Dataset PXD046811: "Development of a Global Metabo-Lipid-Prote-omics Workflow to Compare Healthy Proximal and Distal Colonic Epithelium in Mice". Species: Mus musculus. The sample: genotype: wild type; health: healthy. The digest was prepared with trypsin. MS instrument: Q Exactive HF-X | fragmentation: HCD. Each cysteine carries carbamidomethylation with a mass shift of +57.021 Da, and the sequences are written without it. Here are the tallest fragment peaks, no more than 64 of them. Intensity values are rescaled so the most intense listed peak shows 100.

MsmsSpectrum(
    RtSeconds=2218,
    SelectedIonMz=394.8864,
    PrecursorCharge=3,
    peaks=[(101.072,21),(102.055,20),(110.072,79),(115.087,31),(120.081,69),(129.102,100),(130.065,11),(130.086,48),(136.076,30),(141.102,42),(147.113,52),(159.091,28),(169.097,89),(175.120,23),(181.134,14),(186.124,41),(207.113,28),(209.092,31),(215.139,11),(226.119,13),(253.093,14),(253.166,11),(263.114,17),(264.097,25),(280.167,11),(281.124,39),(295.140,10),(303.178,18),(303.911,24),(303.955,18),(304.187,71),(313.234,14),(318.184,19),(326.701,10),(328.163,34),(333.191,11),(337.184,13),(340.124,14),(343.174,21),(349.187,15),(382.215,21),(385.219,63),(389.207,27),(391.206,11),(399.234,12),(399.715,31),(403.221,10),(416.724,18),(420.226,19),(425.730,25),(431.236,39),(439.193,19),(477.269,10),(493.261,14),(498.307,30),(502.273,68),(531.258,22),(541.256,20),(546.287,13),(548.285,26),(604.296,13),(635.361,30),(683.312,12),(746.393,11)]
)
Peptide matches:
1) LRDLHQSWK - 99%
Elemental formula: C53H83N17O14; Precursor mass error: +5.8 ppm; Intensity explained: 41%; Bonds covered: 6 of 8; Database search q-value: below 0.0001; Protein: Geranylgeranyl transferase type-1 subunit beta (Pggt1b, Q8BUY9); Residues: 354-362; Order not shown by the fragments: L1-D3
Assignments: 129.102 = y1-H2O, 110.072 = immonium H, 385.219 = b3, 147.113 = y1, 130.086 = y1-NH3, 399.715 = y6²⁺, 635.361 = b5, 498.307 = b4, 159.091 = immonium W, 389.207 = p-NH3³⁺, 548.285 = y4, 425.730 = b7²⁺, 531.258 = y4-NH3, 343.174 = y5²⁺, 382.215 = b6²⁺, 101.072 = immonium Q, 420.226 = y3, 318.184 = b5²⁺, 416.724 = b7-H2O²⁺, 333.191 = y2, 253.166 = b2-NH3, 391.206 = y6-NH3²⁺, 746.393 = b6-NH3